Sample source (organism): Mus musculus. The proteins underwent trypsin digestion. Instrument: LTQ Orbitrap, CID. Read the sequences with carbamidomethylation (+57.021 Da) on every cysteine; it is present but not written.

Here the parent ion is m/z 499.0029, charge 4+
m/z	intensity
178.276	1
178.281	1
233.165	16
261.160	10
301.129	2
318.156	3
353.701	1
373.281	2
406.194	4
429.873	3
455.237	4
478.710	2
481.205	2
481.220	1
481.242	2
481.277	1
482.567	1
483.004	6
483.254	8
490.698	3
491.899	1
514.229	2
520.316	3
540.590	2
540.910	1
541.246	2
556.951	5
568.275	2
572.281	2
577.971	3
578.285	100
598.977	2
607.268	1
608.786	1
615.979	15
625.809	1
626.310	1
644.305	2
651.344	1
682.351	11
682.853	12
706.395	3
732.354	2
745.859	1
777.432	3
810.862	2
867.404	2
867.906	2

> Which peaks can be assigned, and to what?
233.17: a2, 261.16: b2, 353.70: y5++, 373.28: y3, 406.19: b10+++, 429.87: b11+++, 483.00: precursor-CH4SO++++, 483.25: precursor-CH4SO++++ M+1, 491.90: b12+++, 520.32: y4, 540.59: y13+++, 540.91: b13+++, 541.25: b13+++ M+1, 578.29: y14+++, 608.79: b10++, 615.98: y15+++, 644.31: b11++, 706.40: y5, 745.86: y12++, 777.43: y6, 810.86: b13++, 867.40: b14++, 867.91: b14++ M+1

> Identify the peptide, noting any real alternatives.
FLLEM(+15.99)GKHDEAWM(+15.99)ILK, probability 99%

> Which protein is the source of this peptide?
Synaptic vesicle glycoprotein 2B (Sv2b, Q8BG39), residues 303 to 318.

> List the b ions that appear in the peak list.
b2, b10, b11, b12, b13 and b14.

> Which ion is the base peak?
The ion y14+++ gives the peak at m/z 578.285; it corresponds to the last 14 residues (LEMGKHDEAWMILK), charge 3+.